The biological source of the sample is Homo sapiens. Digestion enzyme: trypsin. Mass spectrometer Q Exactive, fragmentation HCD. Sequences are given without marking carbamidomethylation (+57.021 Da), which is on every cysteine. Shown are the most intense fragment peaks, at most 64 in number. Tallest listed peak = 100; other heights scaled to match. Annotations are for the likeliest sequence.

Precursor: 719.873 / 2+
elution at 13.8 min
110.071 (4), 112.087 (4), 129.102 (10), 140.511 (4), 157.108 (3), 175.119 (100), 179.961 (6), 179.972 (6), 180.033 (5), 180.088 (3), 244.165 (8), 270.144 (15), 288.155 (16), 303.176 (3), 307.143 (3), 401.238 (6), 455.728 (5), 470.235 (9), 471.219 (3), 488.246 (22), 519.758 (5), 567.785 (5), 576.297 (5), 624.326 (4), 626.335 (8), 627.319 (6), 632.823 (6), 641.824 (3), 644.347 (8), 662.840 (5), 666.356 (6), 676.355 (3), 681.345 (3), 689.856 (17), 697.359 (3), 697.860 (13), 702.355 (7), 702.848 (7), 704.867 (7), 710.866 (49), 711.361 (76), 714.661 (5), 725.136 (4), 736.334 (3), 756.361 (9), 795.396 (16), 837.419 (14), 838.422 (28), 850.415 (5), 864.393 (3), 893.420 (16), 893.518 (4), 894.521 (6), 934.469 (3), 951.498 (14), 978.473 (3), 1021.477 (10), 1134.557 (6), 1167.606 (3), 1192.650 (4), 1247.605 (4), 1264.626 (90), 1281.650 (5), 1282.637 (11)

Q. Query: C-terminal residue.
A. Arginine (R)

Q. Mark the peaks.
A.
- immonium H, 110.071
- immonium R-NH3, 112.087
- y1-H2O, 157.108
- y1, 175.119
- b3-H2O, 270.144
- b3, 288.155
- b4, 401.238
- y7++, 455.728
- y4-H2O, 470.235
- y4-NH3, 471.219
- y4, 488.246
- y8++, 519.758
- y9-NH3++, 567.785
- y9++, 576.297
- y10-NH3++, 624.326
- y5-H2O, 626.335
- y5-NH3, 627.319
- y5, 644.347
- b6, 666.356
- y11++, 676.355
- parent-H2O++, 710.866
- parent-NH3++, 711.361
- y6-NH3, 756.361
- b7, 795.396
- y7-NH3, 893.420
- b8-NH3, 934.469
- b8, 951.498
- y8-NH3, 1021.477
- y9-NH3, 1134.557
- b11-NH3, 1247.605
- b11, 1264.626

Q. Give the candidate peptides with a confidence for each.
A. SSILQHERPTDR
Reliability: 99%